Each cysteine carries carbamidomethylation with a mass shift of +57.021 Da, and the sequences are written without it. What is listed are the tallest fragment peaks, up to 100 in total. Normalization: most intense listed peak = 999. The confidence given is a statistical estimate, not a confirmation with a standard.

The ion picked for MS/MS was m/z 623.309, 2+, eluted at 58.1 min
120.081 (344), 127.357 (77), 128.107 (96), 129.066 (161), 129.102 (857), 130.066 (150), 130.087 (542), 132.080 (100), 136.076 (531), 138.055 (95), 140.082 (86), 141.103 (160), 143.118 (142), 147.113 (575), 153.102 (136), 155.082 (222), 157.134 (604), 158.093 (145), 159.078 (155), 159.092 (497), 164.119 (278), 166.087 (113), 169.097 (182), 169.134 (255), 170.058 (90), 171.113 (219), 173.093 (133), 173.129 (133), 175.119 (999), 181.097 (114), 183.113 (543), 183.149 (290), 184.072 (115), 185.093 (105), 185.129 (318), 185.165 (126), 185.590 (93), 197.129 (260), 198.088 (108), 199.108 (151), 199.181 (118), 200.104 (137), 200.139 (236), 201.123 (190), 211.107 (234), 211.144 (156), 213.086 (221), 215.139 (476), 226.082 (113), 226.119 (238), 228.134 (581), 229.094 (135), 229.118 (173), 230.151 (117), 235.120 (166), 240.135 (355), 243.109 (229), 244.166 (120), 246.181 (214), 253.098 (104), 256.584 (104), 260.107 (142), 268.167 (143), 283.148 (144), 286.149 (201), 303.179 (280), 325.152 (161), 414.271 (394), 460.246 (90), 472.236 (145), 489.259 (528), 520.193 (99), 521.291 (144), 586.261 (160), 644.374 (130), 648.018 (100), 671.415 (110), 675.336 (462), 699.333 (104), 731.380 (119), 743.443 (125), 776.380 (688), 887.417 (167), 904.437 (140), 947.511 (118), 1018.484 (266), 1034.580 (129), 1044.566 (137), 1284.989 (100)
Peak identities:
158.093 → y(1)-NH3
159.092 → immonium W
175.119 → y(1)
200.139 → a(2)
211.107 → b(2)-NH3
228.134 → b(2)
286.149 → y(2)-NH3
303.179 → y(2)
325.152 → b(3)-NH3
472.236 → y(3)-NH3
489.259 → y(3)
675.336 → y(4)
776.380 → y(5)
887.417 → y(6)-NH3
904.437 → y(6)
1018.484 → y(7)
Suggested sequence: LNNQTWWQR
Confidence: firm
Mods: none
Chemical formula: C56H80N18O15
Bonds covered: 7 of 8
Protein match: dTDP-glucose 4,6-dehydratase (rffG, B4F1W1)
Protein positions: 334-342
Cleavage: one end was not made by the enzyme

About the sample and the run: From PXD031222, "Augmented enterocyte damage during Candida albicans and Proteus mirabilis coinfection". Organisms in this study: Candida albicans and Proteus mirabilis HI4320. The sample: strain: HI4320; medium: KBM cell culture medium; treatment: none (unconditioned medium); time: 5 h. Proteins were cut into peptides with trypsin. Acquisition instrument: Q Exactive HF.